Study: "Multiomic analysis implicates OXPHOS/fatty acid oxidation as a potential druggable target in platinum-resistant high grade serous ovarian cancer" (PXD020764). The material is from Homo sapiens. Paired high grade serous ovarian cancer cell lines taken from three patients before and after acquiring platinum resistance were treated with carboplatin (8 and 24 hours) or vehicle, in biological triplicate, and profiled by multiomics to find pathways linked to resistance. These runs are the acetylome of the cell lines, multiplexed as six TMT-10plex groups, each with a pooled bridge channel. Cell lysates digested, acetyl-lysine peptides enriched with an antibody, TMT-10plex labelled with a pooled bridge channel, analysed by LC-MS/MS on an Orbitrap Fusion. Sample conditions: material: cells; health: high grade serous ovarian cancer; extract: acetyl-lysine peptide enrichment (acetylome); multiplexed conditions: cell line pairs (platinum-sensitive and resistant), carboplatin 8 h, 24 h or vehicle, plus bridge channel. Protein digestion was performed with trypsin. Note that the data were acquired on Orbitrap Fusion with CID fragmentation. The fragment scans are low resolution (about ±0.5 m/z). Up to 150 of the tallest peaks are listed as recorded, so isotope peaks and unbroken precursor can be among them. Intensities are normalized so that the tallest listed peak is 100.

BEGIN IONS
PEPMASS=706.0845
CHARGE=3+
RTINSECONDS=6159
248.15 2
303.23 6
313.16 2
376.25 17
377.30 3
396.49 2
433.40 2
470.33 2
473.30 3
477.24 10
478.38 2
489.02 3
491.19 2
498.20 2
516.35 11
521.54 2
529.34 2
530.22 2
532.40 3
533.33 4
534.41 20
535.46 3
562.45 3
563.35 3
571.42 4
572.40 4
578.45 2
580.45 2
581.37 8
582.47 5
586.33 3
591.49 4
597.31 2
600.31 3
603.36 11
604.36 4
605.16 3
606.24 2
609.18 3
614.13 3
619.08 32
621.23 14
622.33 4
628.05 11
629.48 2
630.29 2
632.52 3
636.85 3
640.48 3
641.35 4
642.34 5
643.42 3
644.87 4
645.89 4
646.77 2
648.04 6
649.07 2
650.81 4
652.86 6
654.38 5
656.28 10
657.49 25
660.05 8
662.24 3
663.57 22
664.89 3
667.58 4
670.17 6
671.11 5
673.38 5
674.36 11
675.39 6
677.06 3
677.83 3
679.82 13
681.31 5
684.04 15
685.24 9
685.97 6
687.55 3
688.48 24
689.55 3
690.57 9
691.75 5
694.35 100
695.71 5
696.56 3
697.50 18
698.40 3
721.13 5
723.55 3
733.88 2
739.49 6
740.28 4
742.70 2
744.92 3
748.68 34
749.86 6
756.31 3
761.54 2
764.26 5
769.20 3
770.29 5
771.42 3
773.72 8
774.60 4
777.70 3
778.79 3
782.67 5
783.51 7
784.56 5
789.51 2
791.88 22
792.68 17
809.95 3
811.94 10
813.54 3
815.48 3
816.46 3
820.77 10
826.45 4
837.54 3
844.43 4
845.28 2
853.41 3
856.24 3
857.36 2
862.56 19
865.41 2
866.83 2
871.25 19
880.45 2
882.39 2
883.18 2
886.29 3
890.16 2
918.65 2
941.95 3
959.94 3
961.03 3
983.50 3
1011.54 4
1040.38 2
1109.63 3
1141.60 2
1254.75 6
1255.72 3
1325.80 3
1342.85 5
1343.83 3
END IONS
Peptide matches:
  (tmt)-ADLINNLGTIAK(ac)SGTK(tmt) (99%)
Molecular formula: C87[13C]8H164N22[15N]2O29
Monoisotopic mass: 2115.2305 Da
Error: +0.5 ppm
Explained intensity: 32%
Bonds covered: 10 of 15
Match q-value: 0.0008
Measured neutral mass: 2115.232 Da
Annotated peaks: 376.25 y_1, 477.24 y_2, 534.41 y_3, 621.23 y_4, 862.56 y_6, 529.34 b_3, 642.34 b_4, 983.50 b_7, 1141.60 b_9, 1254.75 b_10, 628.05 b_10++, 1325.80 b_11, 663.57 b_11++, 748.68 b_12++, 791.88 b_13++, 820.77 b_14++, 871.25 b_15++, 516.35 y_3-H2O, 603.36 y_4-H2O, 619.08 b_10-H2O++, 811.94 b_14-NH3++ or b_14-H2O++, 377.30 y_1 isotope, 478.38 y_2 isotope, 535.46 y_3 isotope, 622.33 y_4 isotope, 1255.72 b_10 isotope